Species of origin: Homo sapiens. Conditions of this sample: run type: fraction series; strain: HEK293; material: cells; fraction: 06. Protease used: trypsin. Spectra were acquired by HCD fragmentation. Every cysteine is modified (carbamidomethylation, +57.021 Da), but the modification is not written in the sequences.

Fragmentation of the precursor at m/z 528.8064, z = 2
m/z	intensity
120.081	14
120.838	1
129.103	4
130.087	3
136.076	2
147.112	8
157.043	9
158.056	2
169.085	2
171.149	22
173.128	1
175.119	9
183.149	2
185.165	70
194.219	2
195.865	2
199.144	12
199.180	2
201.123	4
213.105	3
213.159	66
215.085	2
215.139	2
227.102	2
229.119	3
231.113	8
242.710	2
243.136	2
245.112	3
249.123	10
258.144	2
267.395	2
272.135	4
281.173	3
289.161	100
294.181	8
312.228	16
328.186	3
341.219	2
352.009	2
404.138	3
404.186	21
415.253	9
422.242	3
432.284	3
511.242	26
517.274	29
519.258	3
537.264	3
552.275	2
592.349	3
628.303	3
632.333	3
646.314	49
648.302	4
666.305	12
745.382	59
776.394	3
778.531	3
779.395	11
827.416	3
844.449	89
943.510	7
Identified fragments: 175.119 (y1+) | 289.161 (y2+) | 404.186 (y3+) | 517.274 (y4+) | 646.314 (y5+) | 745.382 (y6+) | 844.449 (y7+) | 943.510 (y8+) | 213.159 (b2+) | 312.228 (b3+) | 272.135 (y2-NH3+) | 628.303 (y5-H2O+) | 827.416 (y7-NH3+) | 185.165 (a2+) | 171.149 (int VV-CO) | 199.144 (int VV) | 201.123 (int VE-CO) | 229.119 (int VE) | 328.186 (int VVE)
Putative peptide: LVVVELN(+0.98)NR
Match probability: 99%
Next best: -
Modifications: deamidation on N7 | Chemical formula: C46H81N13O15 | Share of listed intensity explained: 75% | Bonds covered: 8 of 8 | From protein: E3 ubiquitin-protein ligase HECTD1 (HECTD1, Q9ULT8) | Organism: Homo sapiens | Residues the ladder does not order: none